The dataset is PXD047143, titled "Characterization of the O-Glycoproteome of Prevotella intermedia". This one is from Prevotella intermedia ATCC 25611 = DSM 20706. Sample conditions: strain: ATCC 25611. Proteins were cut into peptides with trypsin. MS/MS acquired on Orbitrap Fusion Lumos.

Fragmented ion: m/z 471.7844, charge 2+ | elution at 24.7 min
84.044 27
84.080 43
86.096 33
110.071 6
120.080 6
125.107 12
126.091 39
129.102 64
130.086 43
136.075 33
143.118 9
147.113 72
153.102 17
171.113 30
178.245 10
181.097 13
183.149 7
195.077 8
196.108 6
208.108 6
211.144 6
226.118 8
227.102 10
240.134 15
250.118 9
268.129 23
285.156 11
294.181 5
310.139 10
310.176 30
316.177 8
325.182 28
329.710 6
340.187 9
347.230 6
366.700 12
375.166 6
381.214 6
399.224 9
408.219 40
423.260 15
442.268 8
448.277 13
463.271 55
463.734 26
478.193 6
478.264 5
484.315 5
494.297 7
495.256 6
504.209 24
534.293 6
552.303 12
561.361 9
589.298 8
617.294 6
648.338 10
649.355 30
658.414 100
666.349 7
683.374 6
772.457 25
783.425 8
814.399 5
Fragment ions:
147.11 → y1 +K
347.23 → y3 +SI
448.28 → y4 +T
561.36 → y5 +I
658.41 → y6 +P
329.71 → y6++
772.46 → y7 +N
171.11 → b1 +(ac)-K
285.16 → b2 +N
683.37 → b6
129.10 → y1-H2O
130.09 → y1-NH3
268.13 → b2-NH3
478.26 → b4-NH3
666.35 → b6-NH3
143.12 → a1
463.27 → precursor-NH3++
399.22 → internal PITS
84.08 → imm. K-NH3
86.10 → imm. L/I
Best match: (ac)-KNPITSIK (confidence 0.90)
Mods: acetylation on the N-terminus; Molecular formula: C42H75N11O13; Calculated mass: 941.5546 Da; Explained intensity: 50%; Cleavages seen: 7 of 7; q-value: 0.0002